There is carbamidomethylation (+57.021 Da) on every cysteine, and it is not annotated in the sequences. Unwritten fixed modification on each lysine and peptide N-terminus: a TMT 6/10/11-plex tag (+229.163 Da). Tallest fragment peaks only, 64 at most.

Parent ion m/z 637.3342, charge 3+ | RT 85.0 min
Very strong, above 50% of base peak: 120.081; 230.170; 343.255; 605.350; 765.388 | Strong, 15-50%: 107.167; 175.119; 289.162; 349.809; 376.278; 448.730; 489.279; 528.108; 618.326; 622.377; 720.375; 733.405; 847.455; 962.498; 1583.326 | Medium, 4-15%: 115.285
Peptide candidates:
1. LFDQGGNALFESINR (prob. 0.99)
Precursor mass error: -4.7 ppm; Share of listed intensity explained: 73%; Bond coverage: 9 of 14; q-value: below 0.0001; Source protein: Complex III subunit 9 (uqcr10, A0A0G2L2Q2); Residues: 32-46; Species: Danio rerio; Precursor neutral mass: 1908.981 Da
Fragment matches:
  120.081 Imm-F
  175.119 y1
  230.170 cleaved tag
  289.162 y2
  343.255 b1
  489.279 y4
  605.350 b3
  618.326 y5
  733.405 b4
  765.388 y6
  847.455 b6

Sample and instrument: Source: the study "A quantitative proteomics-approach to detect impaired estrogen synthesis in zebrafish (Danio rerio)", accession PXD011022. Organism of origin: Danio rerio. Recorded for this sample: material: testis; time: 21 days exposure. The enzyme used for digestion was trypsin. Note that the instrument was Q Exactive.